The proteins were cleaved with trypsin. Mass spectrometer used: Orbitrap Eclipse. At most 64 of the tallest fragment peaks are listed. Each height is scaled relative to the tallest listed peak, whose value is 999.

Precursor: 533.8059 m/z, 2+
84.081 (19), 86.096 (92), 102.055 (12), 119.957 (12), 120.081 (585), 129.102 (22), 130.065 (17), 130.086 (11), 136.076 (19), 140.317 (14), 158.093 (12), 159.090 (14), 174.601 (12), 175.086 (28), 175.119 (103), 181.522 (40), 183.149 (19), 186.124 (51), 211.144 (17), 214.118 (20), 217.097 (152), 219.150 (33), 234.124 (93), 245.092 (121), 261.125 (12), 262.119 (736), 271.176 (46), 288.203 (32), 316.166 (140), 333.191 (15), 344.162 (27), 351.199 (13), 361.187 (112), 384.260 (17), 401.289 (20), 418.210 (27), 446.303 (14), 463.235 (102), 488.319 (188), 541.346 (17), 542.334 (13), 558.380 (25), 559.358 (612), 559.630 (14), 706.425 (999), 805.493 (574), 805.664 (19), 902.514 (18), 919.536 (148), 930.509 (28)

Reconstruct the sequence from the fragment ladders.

The uncharged mass of the precursor at m/z 533.8059 (2+) is 1065.597 Da.

y ladder (C-terminus first), start = water + proton (19.018):
y1 175.119: +156.101 = R
y2 288.203: +113.084 = L/I
y3 401.289: +113.086 = L/I
y4 488.319: +87.030 = S
y5 559.358: +71.039 = A
y6 706.425: +147.067 = F
y7 805.493: +99.068 = V
y8 919.536: +114.043 = N
Subtracting the last y ion from MH+: 147.07 = F

b series read N-terminus first; origin at a proton (1.007):
b2 262.119: +261.112 = a gap consistent with F + N
b3 361.187: +99.068 = V

The matching peptide is FNVFASILR; 1065.597 Da is its calculated mass. Caveat: nothing in these steps tells L from I.

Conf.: 99%
Ion assignments: imm(L/I) at 86.096, imm(F) at 120.081, y1-NH3 at 158.093, y1 at 175.119, NV-CO internal at 186.124, NV internal at 214.118, a2 at 234.124, b2-NH3 at 245.092, b2 at 262.119, y2-NH3 at 271.176, y2 at 288.203, a3 at 333.191, b3-NH3 at 344.162, b3 at 361.187, y3-NH3 at 384.260, y3 at 401.289, y4 at 488.319, y5-H2O at 541.346, y5-NH3 at 542.334, y5 at 559.358, y6 at 706.425, y7 at 805.493, y8-NH3 at 902.514, y8 at 919.536